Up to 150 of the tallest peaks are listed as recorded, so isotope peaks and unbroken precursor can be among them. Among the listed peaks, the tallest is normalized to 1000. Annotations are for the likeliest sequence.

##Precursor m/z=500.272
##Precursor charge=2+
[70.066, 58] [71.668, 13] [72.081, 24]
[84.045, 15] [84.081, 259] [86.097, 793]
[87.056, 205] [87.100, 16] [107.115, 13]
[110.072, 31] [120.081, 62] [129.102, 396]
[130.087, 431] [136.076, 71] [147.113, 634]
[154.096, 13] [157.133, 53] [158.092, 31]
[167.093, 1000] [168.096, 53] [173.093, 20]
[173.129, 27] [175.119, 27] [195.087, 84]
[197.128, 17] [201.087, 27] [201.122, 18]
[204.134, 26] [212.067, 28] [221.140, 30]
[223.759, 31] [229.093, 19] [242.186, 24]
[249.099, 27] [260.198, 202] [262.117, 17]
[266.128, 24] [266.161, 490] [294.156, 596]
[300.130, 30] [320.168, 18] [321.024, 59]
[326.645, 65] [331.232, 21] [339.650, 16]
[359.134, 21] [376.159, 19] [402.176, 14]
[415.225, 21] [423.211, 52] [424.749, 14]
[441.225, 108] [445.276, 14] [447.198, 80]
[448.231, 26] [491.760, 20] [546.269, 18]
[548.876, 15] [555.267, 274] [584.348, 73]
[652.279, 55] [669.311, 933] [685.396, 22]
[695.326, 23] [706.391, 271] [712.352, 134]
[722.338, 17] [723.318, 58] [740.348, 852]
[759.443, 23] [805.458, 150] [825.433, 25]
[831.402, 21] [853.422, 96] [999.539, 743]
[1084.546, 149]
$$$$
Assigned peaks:
* 147.113 = y1
* 260.198 = y2
* 331.232 = y3
* 445.276 = y4
* 706.391 = y6
* 805.458 = y7
* 195.087 = b1
* 294.156 = b2
* 441.225 = b3
* 555.267 = b4
* 669.311 = b5
* 740.348 = b6
* 853.422 = b7
* 129.102 = y1-H2O
* 130.087 = y1-NH3
* 242.186 = y2-H2O
* 423.211 = b3-H2O
* 652.279 = b5-NH3
* 326.645 = b5-NH3++
* 722.338 = b6-H2O
* 723.318 = b6-NH3
* 167.093 = a1
* 266.161 = a2
* 712.352 = a6
* 825.433 = a7
* 491.760 = prec-NH3++
* 999.539 = prec
* 229.093 = internal NN
* 262.117 = internal FN
* 300.130 = internal NNA
* 376.159 = internal FNN
* 447.198 = internal FNNA
* 72.081 = imm V
* 84.081 = imm K-NH3
* 86.097 = imm L/I
* 87.056 = imm N
* 110.072 = imm H
* 120.081 = imm F
* 87.100 = imm L/I isotope
* 168.096 = a1 isotope
Top candidate: (cam)-HVFNNAIK [likely]; or H(cam)VFNNAIK [long shot]
These differ only in where the modification sits.
Observed mass: 998.529 Da

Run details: The analysed material came from Verticillium dahliae JR2. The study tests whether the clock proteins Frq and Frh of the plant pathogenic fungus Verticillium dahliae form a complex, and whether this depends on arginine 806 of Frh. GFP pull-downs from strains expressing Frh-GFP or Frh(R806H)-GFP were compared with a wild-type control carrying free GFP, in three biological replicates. Experimental condition: strain: JR2; material: mycelium; medium: simulated xylem medium; time: 2 days; extract: GFP pull-down eluate. The proteins were cleaved with trypsin. Acquisition instrument: Q Exactive HF. Processing: isotope clusters collapsed and converted to charge 1; other peaks left as measured.